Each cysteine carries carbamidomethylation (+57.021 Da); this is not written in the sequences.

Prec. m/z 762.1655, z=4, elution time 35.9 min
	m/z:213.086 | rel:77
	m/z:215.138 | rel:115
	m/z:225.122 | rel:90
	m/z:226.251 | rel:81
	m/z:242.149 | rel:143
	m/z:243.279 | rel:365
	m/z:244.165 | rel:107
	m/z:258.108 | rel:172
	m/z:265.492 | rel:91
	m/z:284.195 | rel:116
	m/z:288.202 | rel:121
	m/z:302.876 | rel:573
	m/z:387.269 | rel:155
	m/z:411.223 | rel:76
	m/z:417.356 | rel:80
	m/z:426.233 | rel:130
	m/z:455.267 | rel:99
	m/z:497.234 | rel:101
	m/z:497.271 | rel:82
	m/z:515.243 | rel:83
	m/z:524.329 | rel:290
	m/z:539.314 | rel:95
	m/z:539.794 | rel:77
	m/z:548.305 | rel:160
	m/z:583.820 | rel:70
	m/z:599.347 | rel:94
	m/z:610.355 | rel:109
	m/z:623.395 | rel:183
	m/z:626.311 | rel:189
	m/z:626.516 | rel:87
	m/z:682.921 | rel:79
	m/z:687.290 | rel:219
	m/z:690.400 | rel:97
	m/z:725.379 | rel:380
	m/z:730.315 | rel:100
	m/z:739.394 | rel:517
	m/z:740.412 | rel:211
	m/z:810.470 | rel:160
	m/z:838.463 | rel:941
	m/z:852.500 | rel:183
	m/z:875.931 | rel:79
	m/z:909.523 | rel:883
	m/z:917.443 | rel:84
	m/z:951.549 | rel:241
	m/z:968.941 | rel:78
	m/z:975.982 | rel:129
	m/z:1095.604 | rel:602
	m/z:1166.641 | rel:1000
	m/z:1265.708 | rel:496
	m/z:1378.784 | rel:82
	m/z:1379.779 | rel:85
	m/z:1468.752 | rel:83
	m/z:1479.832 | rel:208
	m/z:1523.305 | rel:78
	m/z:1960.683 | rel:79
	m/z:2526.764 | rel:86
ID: IPLSQAEVIQEGSDVTLVAWGTQVHVIR
Assignment confidence: near certain
Modifications: none | Error: +1.1 ppm | Share of listed intensity explained: 70% | Cleavages seen: 16 of 27 | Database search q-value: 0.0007 | Source protein: 2-oxoisovalerate dehydrogenase subunit beta, mitochondrial (Bckdhb, Q6P3A8) | Location: 256-283 | Protein's organism: Mus musculus | Neutral mass: 3044.633 Da
Annotated peaks:
	m/z:213.086 | rel:77 | id:unassigned
	m/z:215.138 | rel:115 | id:int. TL
	m/z:225.122 | rel:90 | id:unassigned
	m/z:226.251 | rel:81 | id:unassigned
	m/z:242.149 | rel:143 | id:int. IQ
	m/z:243.279 | rel:365 | id:unassigned
	m/z:244.165 | rel:107 | id:unassigned
	m/z:258.108 | rel:172 | id:int. QE
	m/z:265.492 | rel:91 | id:unassigned
	m/z:284.195 | rel:116 | id:int. LVA
	m/z:288.202 | rel:121 | id:y2+
	m/z:302.876 | rel:573 | id:unassigned
	m/z:387.269 | rel:155 | id:y3+
	m/z:411.223 | rel:76 | id:unassigned
	m/z:417.356 | rel:80 | id:unassigned
	m/z:426.233 | rel:130 | id:int. PLSQ
	m/z:455.267 | rel:99 | id:y8++
	m/z:497.234 | rel:101 | id:unassigned
	m/z:497.271 | rel:82 | id:int. PLSQA
	m/z:515.243 | rel:83 | id:unassigned
	m/z:524.329 | rel:290 | id:y4+
	m/z:539.314 | rel:95 | id:b5+
	m/z:539.794 | rel:77 | id:y9-NH3++
	m/z:548.305 | rel:160 | id:y9++
	m/z:583.820 | rel:70 | id:y10++
	m/z:599.347 | rel:94 | id:unassigned
	m/z:610.355 | rel:109 | id:b6+
	m/z:623.395 | rel:183 | id:y5+
	m/z:626.311 | rel:189 | id:int. PLSQAE
	m/z:626.516 | rel:87 | id:unassigned
	m/z:682.921 | rel:79 | id:unassigned
	m/z:687.290 | rel:219 | id:unassigned
	m/z:690.400 | rel:97 | id:unassigned
	m/z:725.379 | rel:380 | id:unassigned
	m/z:730.315 | rel:100 | id:unassigned
	m/z:739.394 | rel:517 | id:b7+
	m/z:740.412 | rel:211 | id:y13++
	m/z:810.470 | rel:160 | id:a8+
	m/z:838.463 | rel:941 | id:b8+
	m/z:852.500 | rel:183 | id:y7+
	m/z:875.931 | rel:79 | id:unassigned
	m/z:909.523 | rel:883 | id:y8+
	m/z:917.443 | rel:84 | id:unassigned
	m/z:951.549 | rel:241 | id:b9+
	m/z:968.941 | rel:78 | id:unassigned
	m/z:975.982 | rel:129 | id:unassigned
	m/z:1095.604 | rel:602 | id:y9+
	m/z:1166.641 | rel:1000 | id:y10+
	m/z:1265.708 | rel:496 | id:y11+
	m/z:1378.784 | rel:82 | id:y12+
	m/z:1379.779 | rel:85 | id:y12+ isotope
	m/z:1468.752 | rel:83 | id:unassigned
	m/z:1479.832 | rel:208 | id:y13+
	m/z:1523.305 | rel:78 | id:precursor++
	m/z:1960.683 | rel:79 | id:unassigned
	m/z:2526.764 | rel:86 | id:unassigned

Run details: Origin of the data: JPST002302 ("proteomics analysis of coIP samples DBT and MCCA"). The sample was sourced from Mus musculus. The sample: genotype: wild type; treatment: anti-DBT antibody pull-down. The proteins underwent trypsin digestion. Instrument: Q Exactive (fragmentation by HCD).